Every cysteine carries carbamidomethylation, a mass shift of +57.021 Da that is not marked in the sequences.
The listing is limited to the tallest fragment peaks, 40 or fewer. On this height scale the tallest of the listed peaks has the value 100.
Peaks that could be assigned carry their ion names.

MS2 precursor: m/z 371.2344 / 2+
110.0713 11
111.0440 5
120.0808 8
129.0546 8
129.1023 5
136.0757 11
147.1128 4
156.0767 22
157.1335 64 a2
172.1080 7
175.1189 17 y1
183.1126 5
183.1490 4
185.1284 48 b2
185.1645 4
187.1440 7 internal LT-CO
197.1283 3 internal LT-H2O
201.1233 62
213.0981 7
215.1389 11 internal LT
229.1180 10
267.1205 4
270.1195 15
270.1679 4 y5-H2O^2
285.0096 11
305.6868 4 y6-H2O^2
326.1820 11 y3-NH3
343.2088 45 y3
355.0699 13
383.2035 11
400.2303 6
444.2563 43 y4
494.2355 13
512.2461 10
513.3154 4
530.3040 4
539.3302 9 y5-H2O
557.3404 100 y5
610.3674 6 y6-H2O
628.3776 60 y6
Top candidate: LALTPAR
Probability: 98%
Could also be: n/a
Modified residues: none
Elemental formula: C33H60N10O9
Monoisotopic mass: 740.4545 Da
Precursor mass error: -0.3 ppm
Explained intensity: 62%
Cleavages seen: 5 of 6
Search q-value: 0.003
Residues the ladder does not order: P5-A6

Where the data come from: Digestion: trypsin. Run on Orbitrap Exploris 480, fragmented with HCD.